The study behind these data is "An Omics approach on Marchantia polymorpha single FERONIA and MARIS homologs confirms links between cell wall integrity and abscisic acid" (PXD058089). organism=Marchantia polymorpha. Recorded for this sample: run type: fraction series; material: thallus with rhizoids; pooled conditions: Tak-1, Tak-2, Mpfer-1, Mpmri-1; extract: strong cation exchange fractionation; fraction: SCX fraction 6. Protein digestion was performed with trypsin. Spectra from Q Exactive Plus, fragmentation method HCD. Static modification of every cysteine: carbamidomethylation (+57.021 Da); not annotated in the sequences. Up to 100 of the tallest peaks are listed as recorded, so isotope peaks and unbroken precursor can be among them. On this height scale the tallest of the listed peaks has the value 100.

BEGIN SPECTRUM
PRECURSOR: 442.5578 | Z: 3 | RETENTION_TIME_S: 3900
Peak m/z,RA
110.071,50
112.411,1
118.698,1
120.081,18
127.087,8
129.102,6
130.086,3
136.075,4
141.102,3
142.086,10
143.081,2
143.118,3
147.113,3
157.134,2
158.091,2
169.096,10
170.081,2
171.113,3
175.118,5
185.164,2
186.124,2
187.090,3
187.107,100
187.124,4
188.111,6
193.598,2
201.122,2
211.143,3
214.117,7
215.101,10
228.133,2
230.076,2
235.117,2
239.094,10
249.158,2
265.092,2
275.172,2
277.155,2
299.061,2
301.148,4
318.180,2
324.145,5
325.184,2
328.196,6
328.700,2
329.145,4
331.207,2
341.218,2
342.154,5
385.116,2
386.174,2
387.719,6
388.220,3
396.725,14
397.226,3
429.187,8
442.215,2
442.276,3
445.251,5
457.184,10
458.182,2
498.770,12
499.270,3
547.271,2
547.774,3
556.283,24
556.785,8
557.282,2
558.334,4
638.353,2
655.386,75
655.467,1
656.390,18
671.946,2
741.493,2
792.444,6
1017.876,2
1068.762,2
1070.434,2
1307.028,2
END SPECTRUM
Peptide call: DVDGFHPLNVGR, probability 99%
Modifications: none
Chemical formula: C58H88N18O18
Theoretical neutral mass: 1324.6524 Da
Matched intensity: 72%
Bond coverage: 8 of 11
Source protein: Uncharacterized protein (AXG93_4225s1080, A0A176WTF6)
Taxon: Marchantia polymorpha
Order not shown by the fragments: D1-V2, G4-F5, V10-G11
Fragment annotation: a2 (187.107), y6 (655.386), Imm-H (110.071), y10++ (556.283), y6 M+1 (656.390), Imm-F (120.081), y7++ (396.725), y9++ (498.770), internal DGFH (457.184), b2 (215.101), y10++ M+1 (556.785), internal NV (214.117), a2 M+1 (188.111), y7 (792.444), y6++ (328.196), y1 (175.118), y4 (445.251), internal GFH (342.154), y5 (558.334), y7++ M+1 (397.226), y9++ M+1 (499.270), internal PL (211.143), internal PLN (325.184), y6-NH3 (638.353), y1-NH3 (158.091), internal HP (235.117), y6++ M+1 (328.700), internal NV-CO (186.124), internal LN (228.133), y3 (331.207), y10++ M+2 (557.282)